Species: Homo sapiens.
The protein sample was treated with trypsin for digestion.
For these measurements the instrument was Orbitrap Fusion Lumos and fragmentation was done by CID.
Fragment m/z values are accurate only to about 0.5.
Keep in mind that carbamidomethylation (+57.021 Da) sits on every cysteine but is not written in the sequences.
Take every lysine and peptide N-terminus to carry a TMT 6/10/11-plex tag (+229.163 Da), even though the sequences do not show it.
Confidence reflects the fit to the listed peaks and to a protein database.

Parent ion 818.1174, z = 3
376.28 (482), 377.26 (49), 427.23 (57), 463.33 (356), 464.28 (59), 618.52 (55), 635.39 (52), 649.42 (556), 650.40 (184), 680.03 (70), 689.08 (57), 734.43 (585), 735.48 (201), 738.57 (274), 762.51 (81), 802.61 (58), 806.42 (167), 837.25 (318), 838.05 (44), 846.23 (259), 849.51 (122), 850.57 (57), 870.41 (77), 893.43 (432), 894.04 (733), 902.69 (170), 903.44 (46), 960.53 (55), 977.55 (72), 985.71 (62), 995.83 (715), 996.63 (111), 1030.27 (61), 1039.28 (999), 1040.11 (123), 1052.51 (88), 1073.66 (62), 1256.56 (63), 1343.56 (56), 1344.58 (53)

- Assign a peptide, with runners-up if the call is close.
  EYLVPELSSEVQSLWSK
Confidence: near certain

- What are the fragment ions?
  376.28 [y1], 463.33 [y2], 649.42 [y3], 762.51 [y4], 849.51 [y5], 977.55 [y6], 635.39 [b3], 734.43 [b4], 1073.66 [b7], 689.08 [b10++], 738.57 [b11++], 846.23 [b13++], 902.69 [b14++], 995.83 [b15++], 1039.28 [b16++], 680.03 [b10-H2O++], 837.25 [b13-H2O++], 893.43 [b14-H2O++], 1030.27 [b16-H2O++], 377.26 [y1 13C], 464.28 [y2 13C], 650.40 [y3 13C], 735.48 [b4 13C], 850.57 [y5 13C]